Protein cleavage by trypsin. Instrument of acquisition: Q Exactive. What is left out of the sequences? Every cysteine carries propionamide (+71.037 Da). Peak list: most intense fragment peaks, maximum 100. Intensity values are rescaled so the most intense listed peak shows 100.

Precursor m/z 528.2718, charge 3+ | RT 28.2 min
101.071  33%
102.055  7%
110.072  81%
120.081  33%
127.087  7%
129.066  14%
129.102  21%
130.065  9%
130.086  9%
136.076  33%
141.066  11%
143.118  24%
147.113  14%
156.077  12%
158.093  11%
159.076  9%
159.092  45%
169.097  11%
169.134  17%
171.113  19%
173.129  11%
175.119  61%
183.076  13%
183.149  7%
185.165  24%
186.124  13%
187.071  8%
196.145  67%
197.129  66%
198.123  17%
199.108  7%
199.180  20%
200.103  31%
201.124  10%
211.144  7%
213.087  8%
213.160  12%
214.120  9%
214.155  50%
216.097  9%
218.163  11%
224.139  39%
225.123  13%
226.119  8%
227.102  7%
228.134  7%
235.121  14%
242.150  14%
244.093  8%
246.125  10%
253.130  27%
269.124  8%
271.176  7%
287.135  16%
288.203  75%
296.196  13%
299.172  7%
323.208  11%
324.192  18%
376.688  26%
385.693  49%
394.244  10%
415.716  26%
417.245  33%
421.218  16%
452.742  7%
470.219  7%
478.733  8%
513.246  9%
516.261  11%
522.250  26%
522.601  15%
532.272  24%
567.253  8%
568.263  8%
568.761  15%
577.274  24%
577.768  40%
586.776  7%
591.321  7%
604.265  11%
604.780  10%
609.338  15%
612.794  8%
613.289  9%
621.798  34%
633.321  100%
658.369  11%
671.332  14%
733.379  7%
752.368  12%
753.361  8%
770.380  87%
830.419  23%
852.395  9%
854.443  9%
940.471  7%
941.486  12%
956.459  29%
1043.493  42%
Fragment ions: y1 +R = 175.119 | y2 +I = 288.203 | y3 +E = 417.245 | y4 +D = 532.272 | y5 +T = 633.321 | y6 +H = 770.380 | y6²⁺ = 385.693 | y7 +W = 956.459 | y7²⁺ = 478.733 | y8 +S = 1043.493 | y8²⁺ = 522.250 | y10²⁺ +AQ = 621.798 | y11²⁺ +V = 671.332 | b2 +QL = 242.150 | y1-NH3 = 158.093 | y2-NH3 = 271.176 | y6-H2O = 752.368 | y6-H2O²⁺ = 376.688 | y7-NH3²⁺ = 470.219 | y8-H2O²⁺ = 513.246 | y9-H2O²⁺ = 577.274 | y9-NH3²⁺ = 577.768 | y10-H2O²⁺ = 612.794 | y10-NH3²⁺ = 613.289 | b2-H2O = 224.139 | b2-NH3 = 225.123 | b3-H2O = 323.208 | b3-NH3 = 324.192 | b4-H2O = 394.244 | b6-H2O = 609.338 | a1 = 101.071 | a2 = 214.155 | precursor-NH3³⁺ = 522.601 | internal VA-CO = 143.118 | internal VA = 171.113 | internal LV-CO = 185.165 | internal AQ = 200.103 | internal LV = 213.160 | internal QS = 216.097 | internal AQS-H2O = 269.124 | internal AQS = 287.135 | internal VAQ = 299.172 | immonium E = 102.055 | immonium H = 110.072 | immonium W = 159.092
Assignment: QLVAQSWHTDEIR (high, 99%)
PTMs: none | Theoretical neutral mass: 1581.7900 Da | Precursor mass error: +2.3 ppm | Matched intensity: 61% | Backbone bonds with an ion: 10 of 12 | Neutral mass: 1581.794 Da | Order taken from the database: Q1-L2, A4-Q5